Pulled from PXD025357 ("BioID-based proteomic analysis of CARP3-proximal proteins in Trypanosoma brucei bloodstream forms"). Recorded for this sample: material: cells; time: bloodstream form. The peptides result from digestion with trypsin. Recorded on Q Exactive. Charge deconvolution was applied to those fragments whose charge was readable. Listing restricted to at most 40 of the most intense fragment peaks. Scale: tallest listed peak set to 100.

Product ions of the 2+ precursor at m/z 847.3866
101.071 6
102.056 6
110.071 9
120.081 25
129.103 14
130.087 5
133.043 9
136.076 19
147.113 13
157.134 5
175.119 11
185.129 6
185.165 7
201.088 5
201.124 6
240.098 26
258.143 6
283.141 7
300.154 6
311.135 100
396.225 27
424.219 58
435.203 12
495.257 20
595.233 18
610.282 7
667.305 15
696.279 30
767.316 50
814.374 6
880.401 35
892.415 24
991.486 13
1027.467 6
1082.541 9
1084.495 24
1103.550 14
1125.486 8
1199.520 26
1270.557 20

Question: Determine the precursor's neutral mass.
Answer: Using (m/z − 1.00728) × 2, the mass is 1692.759 Da.

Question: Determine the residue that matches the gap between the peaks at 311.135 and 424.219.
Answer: The peaks are 113.084 apart, matching leucine or isoleucine (L/I) with residue mass 113.084.

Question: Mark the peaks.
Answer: y1 +K = 147.113; y3 +C(cam)Q = 435.203; y4 +C(cam) = 595.233; y5 +T = 696.279; y6 +A = 767.316; y7 +I = 880.401; y8 +F = 1027.467; y9 +G = 1084.495; y10 +D = 1199.520; y11 +A = 1270.557; b2 +(pyro)-QQ = 240.098; b3 +A = 311.135; b4 +L = 424.219; b5 +A = 495.257; b6 +D = 610.282; b7 +G = 667.305; b8 +F = 814.374; y1-H2O = 129.103; y1-NH3 = 130.087; y2-NH3 = 258.143; a3 = 283.141; a4 = 396.225; int(AL-CO) = 157.134; int(AL) = 185.129; int(LAD) = 300.154; immonium Q = 101.071; immonium F = 120.081; immonium C(cam) = 133.043

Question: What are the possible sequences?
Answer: (pyro)-QQALADGFIATC(cam)C(cam)QK
Confidence: 0.99